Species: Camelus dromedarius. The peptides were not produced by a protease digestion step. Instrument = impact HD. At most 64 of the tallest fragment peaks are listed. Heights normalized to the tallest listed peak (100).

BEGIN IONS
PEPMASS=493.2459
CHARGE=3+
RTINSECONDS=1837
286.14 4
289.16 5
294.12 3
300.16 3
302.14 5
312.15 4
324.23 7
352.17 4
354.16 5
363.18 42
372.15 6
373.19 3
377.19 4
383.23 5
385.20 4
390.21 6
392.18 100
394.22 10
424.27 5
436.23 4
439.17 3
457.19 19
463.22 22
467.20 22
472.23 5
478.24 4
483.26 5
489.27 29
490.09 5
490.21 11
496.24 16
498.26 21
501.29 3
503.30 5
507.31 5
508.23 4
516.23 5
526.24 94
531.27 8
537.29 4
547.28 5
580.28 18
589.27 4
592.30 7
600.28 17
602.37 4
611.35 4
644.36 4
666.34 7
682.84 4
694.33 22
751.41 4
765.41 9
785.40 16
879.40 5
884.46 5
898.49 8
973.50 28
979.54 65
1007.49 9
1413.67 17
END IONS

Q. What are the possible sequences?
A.
  [Acetyl]-ASGNAHIGKHAPEF (prob. 99%)

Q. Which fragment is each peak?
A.
  392.18 y3
  463.22 y4
  600.28 y5
  785.40 y7
  898.49 y8
  682.84 y13^2
  372.15 b4
  592.30 b12^2
  394.22 internal-GKHA
  436.23 internal-NAHI

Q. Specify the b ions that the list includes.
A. b4 and b12.